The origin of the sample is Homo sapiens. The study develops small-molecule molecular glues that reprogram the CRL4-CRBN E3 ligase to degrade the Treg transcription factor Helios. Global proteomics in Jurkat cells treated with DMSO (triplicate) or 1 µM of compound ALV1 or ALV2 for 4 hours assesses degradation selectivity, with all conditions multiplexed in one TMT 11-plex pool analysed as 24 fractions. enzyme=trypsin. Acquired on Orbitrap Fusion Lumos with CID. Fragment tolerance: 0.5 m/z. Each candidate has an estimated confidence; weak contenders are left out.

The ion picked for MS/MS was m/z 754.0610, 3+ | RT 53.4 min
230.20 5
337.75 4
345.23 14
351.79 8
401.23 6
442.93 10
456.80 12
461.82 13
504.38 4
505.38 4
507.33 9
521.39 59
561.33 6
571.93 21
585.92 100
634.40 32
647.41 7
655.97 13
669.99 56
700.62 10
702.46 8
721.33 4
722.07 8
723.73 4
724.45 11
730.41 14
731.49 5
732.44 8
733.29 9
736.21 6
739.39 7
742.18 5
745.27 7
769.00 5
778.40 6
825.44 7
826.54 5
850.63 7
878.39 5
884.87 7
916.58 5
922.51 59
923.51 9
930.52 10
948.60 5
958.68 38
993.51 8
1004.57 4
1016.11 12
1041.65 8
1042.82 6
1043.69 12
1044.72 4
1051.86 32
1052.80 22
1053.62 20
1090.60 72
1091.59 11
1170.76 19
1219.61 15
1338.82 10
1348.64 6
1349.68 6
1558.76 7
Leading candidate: [TMT6plex]-DK[TMT6plex]PLEEPAPTYC[Carbamidomethyl]PER
Confidence: near certain
Mods: a TMT 6/10/11-plex tag on the N-terminus, a TMT 6/10/11-plex tag on K2 and carbamidomethylation on C12; Elemental formula: C94[13C]8H160N22[15N]2O31S; Precursor error: +0.0 ppm; Explained intensity: 69%; Backbone bonds with an ion: 12 of 14; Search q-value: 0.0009; Taxon: Homo sapiens
Marked peaks: 345.23 (b1), 351.79 (b2 2+), 401.23 (y3), 456.80 (b4 2+), 461.82 (y7 2+), 521.39 (b5 2+), 561.33 (y4), 585.92 (b6 2+), 634.40 (b7 2+), 669.99 (b8 2+), 702.46 (b2), 724.45 (y5), 769.00 (b10 2+), 825.44 (y6), 826.54 (y6 13C), 850.63 (b11 2+), 922.51 (y7), 923.51 (y7 13C), 930.52 (b12 2+), 958.68 (y14 2+), 993.51 (y8), 1041.65 (b5), 1042.82 (b5 13C), 1043.69 (b14 2+), 1090.60 (y9), 1091.59 (y9 13C), 1170.76 (b6), 1219.61 (y10), 1338.82 (b8), 1348.64 (y11), 1349.68 (y11 13C), 1558.76 (y13)